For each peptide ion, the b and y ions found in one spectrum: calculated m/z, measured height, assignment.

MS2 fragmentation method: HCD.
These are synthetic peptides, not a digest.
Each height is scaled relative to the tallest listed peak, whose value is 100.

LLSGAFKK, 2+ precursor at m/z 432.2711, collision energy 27
147.113 3 y1
227.175 26 b2
275.208 4 y2
314.207 2 b3
319.187 5 y6++
375.729 8 y7++
422.276 3 y3
493.313 2 y4
550.335 8 y5
637.367 100 y6
750.451 15 y7

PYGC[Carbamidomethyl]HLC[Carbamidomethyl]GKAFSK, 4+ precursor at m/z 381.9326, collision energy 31
147.113 92 y1
226.629 4 y4++
234.145 100 y2
261.123 25 b2
308.121 18 b5++
318.145 11 b3
319.187 7 y6++
349.852 11 y9+++
364.663 4 b6++
381.213 57 y3
399.202 27 y7++
403.195 12 y10+++
422.202 45 y11+++
431.195 4 b11+++
444.678 7 b7++
452.250 70 y4
455.744 24 y8++
473.189 5 b8++
476.557 30 y12+++
478.175 9 b4
524.274 58 y9++
537.236 7 b9++
580.345 8 y5
604.289 21 y10++
615.234 29 b5
632.800 73 y11++
637.367 38 y6
728.318 7 b6
797.397 46 y7
910.482 18 y8
945.371 4 b8
1047.540 4 y9

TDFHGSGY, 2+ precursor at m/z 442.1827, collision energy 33
182.081 100 y1
217.082 22 b2
239.103 36 y2
326.135 2 y3
383.156 5 y4
501.209 12 b4
520.215 37 y5
558.231 13 b5
645.263 11 b6
667.283 30 y6
702.284 18 b7
782.310 30 y7